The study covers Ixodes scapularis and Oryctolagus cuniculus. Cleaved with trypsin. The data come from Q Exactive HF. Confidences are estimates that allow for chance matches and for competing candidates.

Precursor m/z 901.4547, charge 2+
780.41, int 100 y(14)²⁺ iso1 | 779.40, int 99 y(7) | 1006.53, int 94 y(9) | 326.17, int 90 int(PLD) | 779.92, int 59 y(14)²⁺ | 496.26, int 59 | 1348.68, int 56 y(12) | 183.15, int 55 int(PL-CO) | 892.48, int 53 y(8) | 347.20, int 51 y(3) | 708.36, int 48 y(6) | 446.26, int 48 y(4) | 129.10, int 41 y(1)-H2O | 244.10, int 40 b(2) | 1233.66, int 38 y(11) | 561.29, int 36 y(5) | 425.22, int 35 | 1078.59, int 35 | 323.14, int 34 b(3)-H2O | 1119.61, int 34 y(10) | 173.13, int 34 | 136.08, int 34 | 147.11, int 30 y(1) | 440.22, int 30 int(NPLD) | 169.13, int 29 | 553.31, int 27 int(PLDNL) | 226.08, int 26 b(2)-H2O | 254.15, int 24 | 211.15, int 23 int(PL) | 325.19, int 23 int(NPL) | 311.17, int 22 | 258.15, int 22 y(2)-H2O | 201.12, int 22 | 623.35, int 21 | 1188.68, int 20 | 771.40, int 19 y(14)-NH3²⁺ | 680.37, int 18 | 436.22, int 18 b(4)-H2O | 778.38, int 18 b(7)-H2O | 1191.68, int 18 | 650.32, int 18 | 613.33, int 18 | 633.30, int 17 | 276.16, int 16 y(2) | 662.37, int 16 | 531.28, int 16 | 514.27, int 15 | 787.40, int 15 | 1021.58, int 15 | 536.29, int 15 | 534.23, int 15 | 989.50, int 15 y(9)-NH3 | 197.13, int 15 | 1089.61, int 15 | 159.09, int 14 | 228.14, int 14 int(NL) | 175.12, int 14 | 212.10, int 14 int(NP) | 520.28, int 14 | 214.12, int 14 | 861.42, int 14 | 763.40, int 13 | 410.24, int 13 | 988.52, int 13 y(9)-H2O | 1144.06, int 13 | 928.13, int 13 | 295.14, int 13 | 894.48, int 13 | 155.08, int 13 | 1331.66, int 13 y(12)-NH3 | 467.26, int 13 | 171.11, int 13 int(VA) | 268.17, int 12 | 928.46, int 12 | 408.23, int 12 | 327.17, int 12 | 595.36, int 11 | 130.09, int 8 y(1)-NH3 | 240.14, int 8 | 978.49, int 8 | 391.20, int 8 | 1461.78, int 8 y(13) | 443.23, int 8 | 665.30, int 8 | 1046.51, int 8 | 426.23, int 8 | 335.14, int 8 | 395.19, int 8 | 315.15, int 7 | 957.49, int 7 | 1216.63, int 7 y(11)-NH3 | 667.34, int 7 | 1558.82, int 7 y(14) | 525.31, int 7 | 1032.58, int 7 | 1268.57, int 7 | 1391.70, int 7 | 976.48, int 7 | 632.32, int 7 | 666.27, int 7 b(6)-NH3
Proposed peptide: ENPLDNLNLAFDVAEK
Estimated confidence: almost certain
Alternatives: none
Modified residues: none; Formula: C79H124N20O28; Theoretical neutral mass: 1800.8894 Da; Backbone bonds with an ion: 14 of 15; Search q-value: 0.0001; Precursor neutral mass: 1800.895 Da; Order taken from the database: E1-N2